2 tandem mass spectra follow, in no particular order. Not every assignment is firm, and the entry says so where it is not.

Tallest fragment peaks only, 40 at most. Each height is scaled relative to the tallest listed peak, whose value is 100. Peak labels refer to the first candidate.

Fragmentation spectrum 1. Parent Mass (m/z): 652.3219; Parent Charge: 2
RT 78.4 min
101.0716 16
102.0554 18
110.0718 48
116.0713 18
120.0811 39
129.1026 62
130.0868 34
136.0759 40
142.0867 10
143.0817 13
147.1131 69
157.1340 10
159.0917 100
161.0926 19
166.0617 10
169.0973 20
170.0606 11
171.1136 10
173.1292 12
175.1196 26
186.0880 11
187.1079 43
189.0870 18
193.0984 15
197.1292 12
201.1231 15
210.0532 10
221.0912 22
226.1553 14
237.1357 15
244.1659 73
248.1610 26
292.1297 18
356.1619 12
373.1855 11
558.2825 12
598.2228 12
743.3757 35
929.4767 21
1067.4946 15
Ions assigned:
147.1131 → y1
248.1610 → y2
743.3757 → y6
929.4767 → y7
189.0870 → b2
129.1026 → y1-H2O
130.0868 → y1-NH3
161.0926 → a2
186.0880 → internal AN
373.1855 → internal WK[+58.0055]
120.0811 → imm(F)
136.0759 → imm(Y)
159.0917 → imm(W)
Sequences that fit: {"STWK[+58.0055]ANYFTK": "fair"}
Observed mass: 1302.629 Da

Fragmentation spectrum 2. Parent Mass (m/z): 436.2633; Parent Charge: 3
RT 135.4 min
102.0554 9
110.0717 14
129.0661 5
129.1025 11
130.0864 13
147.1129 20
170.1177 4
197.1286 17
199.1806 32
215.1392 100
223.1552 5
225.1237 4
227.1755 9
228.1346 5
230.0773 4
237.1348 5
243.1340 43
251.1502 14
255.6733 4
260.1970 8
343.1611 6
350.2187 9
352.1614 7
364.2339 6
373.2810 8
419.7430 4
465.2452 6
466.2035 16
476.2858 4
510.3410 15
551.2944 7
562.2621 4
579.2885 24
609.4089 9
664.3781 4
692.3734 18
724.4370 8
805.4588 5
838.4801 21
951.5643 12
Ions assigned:
147.1129 → y1
260.1970 → y2
373.2810 → y3
510.3410 → y4
255.6733 → y4++
609.4089 → y5
724.4370 → y6
838.4801 → y7
419.7430 → y7++
951.5643 → y8
476.2858 → y8++
243.1340 → b2
129.1025 → y1-H2O
130.0864 → y1-NH3
225.1237 → b2-H2O
215.1392 → a2
199.1806 → internal IL-CO
223.1552 → internal HL-CO
227.1755 → internal IL
228.1346 → internal LN
230.0773 → internal ND
237.1348 → internal VH
251.1502 → internal HL
343.1611 → internal LND
350.2187 → internal VHL
352.1614 → internal DVH
364.2339 → internal HLI
465.2452 → internal DVHL
466.2035 → internal NDVH
102.0554 → imm(E)
110.0717 → imm(H)
Sequences that fit: {"IEILNDVHLIK": "firm"}
Chemical formula: C60H103N15O17
Monoisotopic mass: 1305.7656 Da
Cleavages seen: 9 of 10
From protein: Large ribosomal subunit protein uL10 (rplp-0, Q93572)
Location: 152-162
Observed mass: 1305.768 Da

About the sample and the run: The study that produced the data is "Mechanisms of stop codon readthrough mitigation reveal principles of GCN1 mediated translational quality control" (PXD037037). Species listed for the study: Caenorhabditis elegans and Homo sapiens. Proteolysis: trypsin. Instrument: Q Exactive HF; fragmentation: HCD.